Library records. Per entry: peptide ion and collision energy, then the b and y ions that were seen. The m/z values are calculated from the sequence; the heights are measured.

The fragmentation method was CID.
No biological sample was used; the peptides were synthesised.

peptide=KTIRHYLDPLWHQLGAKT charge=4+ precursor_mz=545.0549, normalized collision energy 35
- '160.102': 1 <y3 2+>
- '167.117': 1 <b4 3+>
- '172.121': 1 <b3 2+>
- '188.613': 1 <y4 2+>
- '230.150': 2 <b2>
- '245.155': 1 <y5 2+>
- '248.160': 3 <y2>
- '250.171': 1 <b4 2+>
- '252.145': 1 <y7 3+>
- '267.157': 4 <b6 3+>
- '304.852': 1 <b7 3+>
- '309.184': 1 <y6 2+>
- '314.171': 1 <y8 3+>
- '318.701': 2 <b5 2+>
- '319.198': 1 <y3>
- '343.234': 1 <b3>
- '375.545': 2 <b9 3+>
- '376.219': 7 <y4>
- '377.714': 12 <y7 2+>
- '413.240': 2 <b10 3+>
- '422.559': 1 <y11 3+>
- '456.774': 34 <b7 2+>
- '460.254': 7 <y12 3+>
- '470.754': 12 <y8 2+>
- '489.303': 14 <y5>
- '499.335': 14 <b4>
- '527.296': 20 <y9 2+>
- '560.295': 3 <y14 3+>
- '562.814': 3 <b9 2+>
- '575.822': 60 <y10 2+>
- '601.334': 13 <b14 3+>
- '612.329': 2 <y15 3+>
- '617.362': 10 <y6>
- '619.356': 21 <b10 2+>
- '633.336': 9 <y11 2+>
- '636.394': 6 <b5>
- '683.706': 100 <y17 3+>
- '689.878': 9 <y12 2+>
- '712.396': 8 <b11 2+>
- '754.421': 10 <y7>
- '771.409': 5 <y13 2+>
- '780.925': 20 <b12 2+>
- '799.457': 3 <b6>
- '844.955': 3 <b13 2+>
- '901.497': 15 <b14 2+>
- '912.541': 1 <b7>
- '930.007': 6 <b15 2+>
- '940.500': 6 <y8>
- '965.526': 21 <b16 2+>
- '974.531': 1 <y16 2+>
- '1027.568': 4 <b8>
- '1029.573': 1 <b17 2+>
- '1053.584': 1 <y9>
- '1124.621': 1 <b9>
- '1150.637': 1 <y10>
- '1237.705': 1 <b10>
- '1265.664': 1 <y11>
- '1378.748': 1 <y12>
- '1423.784': 1 <b11>

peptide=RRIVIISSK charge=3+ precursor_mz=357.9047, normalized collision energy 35
- '147.113': 26 <y1>
- '157.108': 28 <b2 2+>
- '161.092': 1 <y3 2+>
- '234.145': 8 <y2>
- '263.185': 4 <b4 2+>
- '274.176': 2 <y5 2+>
- '313.210': 3 <b2>
- '319.727': 16 <b5 2+>
- '321.177': 17 <y3>
- '376.269': 30 <b6 2+>
- '380.252': 1 <y7 2+>
- '419.785': 54 <b7 2+>
- '426.294': 3 <b3>
- '434.261': 16 <y4>
- '458.303': 8 <y8 2+>
- '463.301': 100 <b8 2+>
- '525.362': 1 <b4>
- '547.345': 5 <y5>
- '638.446': 2 <b5>
- '646.413': 2 <y6>
- '751.530': 1 <b6>
- '759.497': 1 <y7>
- '838.562': 1 <b7>

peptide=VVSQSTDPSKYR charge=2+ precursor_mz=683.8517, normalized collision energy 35
- '199.144': 3 <b2>
- '286.176': 3 <b3>
- '338.182': 5 <y2>
- '383.198': 1 <y6 2+>
- '414.235': 3 <b4>
- '466.277': 4 <y3>
- '477.238': 5 <y8 2+>
- '501.267': 7 <b5>
- '515.264': 1 <b10 2+>
- '541.267': 7 <y9 2+>
- '553.309': 2 <y4>
- '584.783': 80 <y10 2+>
- '602.314': 1 <b6>
- '634.318': 13 <y11 2+>
- '650.362': 100 <y5>
- '717.341': 18 <b7>
- '765.389': 13 <y6>
- '814.394': 1 <b8>
- '866.437': 18 <y7>
- '901.426': 2 <b9>
- '953.469': 32 <y8>
- '1029.521': 2 <b10>
- '1081.527': 4 <y9>
- '1168.559': 22 <y10>
- '1192.584': 4 <b11>
- '1267.628': 1 <y11>

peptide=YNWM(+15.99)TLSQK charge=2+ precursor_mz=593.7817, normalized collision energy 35
- '275.171': 4 <y2>
- '278.114': 34 <b2>
- '362.189': 57 <y6 2+>
- '362.203': 57 <y3>
- '455.229': 33 <y7 2+>
- '464.193': 11 <b3>
- '475.287': 12 <y4>
- '512.250': 14 <y8 2+>
- '576.335': 63 <y5>
- '611.228': 11 <b4>
- '712.276': 4 <b5>
- '723.371': 32 <y6>
- '825.360': 20 <b6>
- '909.450': 100 <y7>
- '912.392': 4 <b7>
- '1023.493': 9 <y8>
- '1040.451': 6 <b8>

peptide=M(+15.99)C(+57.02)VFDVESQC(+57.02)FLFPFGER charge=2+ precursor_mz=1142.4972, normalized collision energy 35
- '361.183': 3 <y3>
- '407.142': 4 <b3>
- '508.251': 2 <y4>
- '554.210': 2 <b4>
- '605.304': 100 <y5>
- '669.237': 3 <b5>
- '694.327': 1 <y11 2+>
- '752.373': 68 <y6>
- '758.848': 1 <y12 2+>
- '768.305': 6 <b6>
- '808.382': 1 <y13 2+>
- '865.457': 16 <y7>
- '897.348': 6 <b7>
- '939.430': 1 <y15 2+>
- '984.380': 3 <b8>
- '988.964': 1 <y16 2+>
- '1012.525': 13 <y8>
- '1068.979': 1 <y17 2+>
- '1112.439': 8 <b9>
- '1172.556': 17 <y9>
- '1272.469': 5 <b10>
- '1300.614': 6 <y10>
- '1387.646': 20 <y11>
- '1419.538': 5 <b11>
- '1516.689': 21 <y12>
- '1532.622': 26 <b12>
- '1615.757': 10 <y13>
- '1679.690': 43 <b13>
- '1730.784': 6 <y14>
- '1776.743': 1 <b14>
- '1877.853': 6 <y15>
- '1923.811': 3 <b15>
- '1976.921': 1 <y16>
- '1980.833': 1 <b16>

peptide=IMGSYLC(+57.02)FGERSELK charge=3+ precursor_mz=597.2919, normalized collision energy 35
- '195.123': 1 <y3 2+>
- '245.132': 4 <b2>
- '260.197': 1 <y2>
- '302.153': 1 <b3>
- '316.690': 1 <y5 2+>
- '381.211': 1 <y6 2+>
- '389.185': 1 <b4>
- '389.239': 1 <y3>
- '409.722': 1 <y7 2+>
- '476.271': 1 <y4>
- '483.256': 1 <y8 2+>
- '552.249': 1 <b5>
- '563.271': 1 <y9 2+>
- '619.814': 2 <y10 2+>
- '632.373': 1 <y5>
- '657.802': 1 <b11 2+>
- '665.333': 1 <b6>
- '701.318': 4 <b12 2+>
- '701.345': 4 <y11 2+>
- '744.861': 2 <y12 2+>
- '761.415': 1 <y6>
- '765.839': 1 <b13 2+>
- '773.372': 100 <y13 2+>
- '818.437': 1 <y7>
- '822.381': 1 <b14 2+>
- '825.363': 1 <b7>
- '838.892': 18 <y14 2+>
- '965.505': 1 <y8>
- '972.432': 1 <b8>
- '1029.453': 1 <b9>
- '1125.536': 1 <y9>
- '1158.496': 1 <b10>
- '1401.629': 1 <b12>
- '1401.683': 1 <y11>
- '1530.672': 1 <b13>

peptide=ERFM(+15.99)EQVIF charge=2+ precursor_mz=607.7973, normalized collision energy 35
- '279.170': 17 <y2>
- '286.151': 1 <b2>
- '355.152': 1 <b5 2+>
- '378.239': 1 <y3>
- '419.182': 1 <b6 2+>
- '433.219': 1 <b3>
- '468.716': 29 <b7 2+>
- '506.297': 1 <y4>
- '525.258': 100 <b8 2+>
- '543.276': 1 <y8 2+>
- '580.255': 4 <b4>
- '635.340': 1 <y5>
- '709.297': 1 <b5>
- '782.375': 1 <y6>
- '837.356': 3 <b6>
- '929.444': 1 <y7>
- '936.424': 45 <b7>
- '1049.508': 7 <b8>
- '1085.545': 1 <y8>

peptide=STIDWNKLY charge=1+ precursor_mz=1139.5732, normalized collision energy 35
- '417.198': 2 <b4>
- '423.260': 3 <y3>
- '537.303': 4 <y4>
- '603.277': 6 <b5>
- '717.320': 7 <b6>
- '723.382': 7 <y5>
- '838.409': 5 <y6>
- '845.415': 13 <b7>
- '951.493': 2 <y7>
- '958.499': 100 <b8>
- '1052.541': 1 <y8>

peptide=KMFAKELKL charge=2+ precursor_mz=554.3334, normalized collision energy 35
- '260.143': 7 <b2>
- '260.197': 7 <y2>
- '351.231': 1 <y6 2+>
- '368.197': 1 <b6 2+>
- '373.281': 11 <y3>
- '407.211': 4 <b3>
- '478.248': 4 <b4>
- '488.786': 100 <b8 2+>
- '490.286': 15 <y8 2+>
- '502.324': 3 <y4>
- '606.343': 4 <b5>
- '630.419': 4 <y5>
- '701.456': 6 <y6>
- '735.386': 9 <b6>
- '848.470': 36 <b7>
- '848.524': 36 <y7>
- '976.565': 2 <b8>
- '979.565': 20 <y8>